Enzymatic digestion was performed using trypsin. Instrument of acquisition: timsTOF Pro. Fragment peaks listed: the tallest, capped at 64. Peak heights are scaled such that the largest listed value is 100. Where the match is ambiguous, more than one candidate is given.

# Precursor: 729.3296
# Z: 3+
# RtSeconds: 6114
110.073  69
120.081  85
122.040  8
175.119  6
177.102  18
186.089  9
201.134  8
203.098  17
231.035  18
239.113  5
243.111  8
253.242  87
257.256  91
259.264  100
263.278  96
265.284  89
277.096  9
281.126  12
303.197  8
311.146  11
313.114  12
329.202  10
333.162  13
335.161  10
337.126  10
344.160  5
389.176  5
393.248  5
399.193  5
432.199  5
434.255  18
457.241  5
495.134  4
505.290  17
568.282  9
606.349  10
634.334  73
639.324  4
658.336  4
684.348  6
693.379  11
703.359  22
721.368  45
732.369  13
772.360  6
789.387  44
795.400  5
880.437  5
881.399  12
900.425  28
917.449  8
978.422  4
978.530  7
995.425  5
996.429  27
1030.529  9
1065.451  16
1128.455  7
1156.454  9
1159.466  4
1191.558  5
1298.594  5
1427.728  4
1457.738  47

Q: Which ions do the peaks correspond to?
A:
  243.111 y2
  344.160 y3
  457.241 y4
  732.369 y6
  789.387 y7
  917.449 y8
  1030.529 y9
  434.255 b1
  505.290 b2
  634.334 b3
  721.368 b4
  881.399 b5
  996.429 b6
  1156.454 b7
  568.282 y5-NH3
  772.360 y7-NH3
  900.425 y8-NH3
  703.359 b4-H2O
  978.422 b6-H2O
  606.349 a3
  1128.455 a7
  110.073 immonium H
  120.081 immonium F

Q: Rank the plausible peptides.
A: [TMTpro]-EAESC[Carbamidomethyl]DC[Carbamidomethyl]LQGFQLTHS 0.99

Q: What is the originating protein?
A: Tubulin beta-5 chain (TUBB5, P69893), residues 123 to 138 (shared; other genes: 5).

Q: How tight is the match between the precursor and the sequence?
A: A theoretical m/z of 729.3320 puts the error at -3.2 ppm.

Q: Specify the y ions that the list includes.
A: y2, y3, y4, y6, y7, y8 and y9.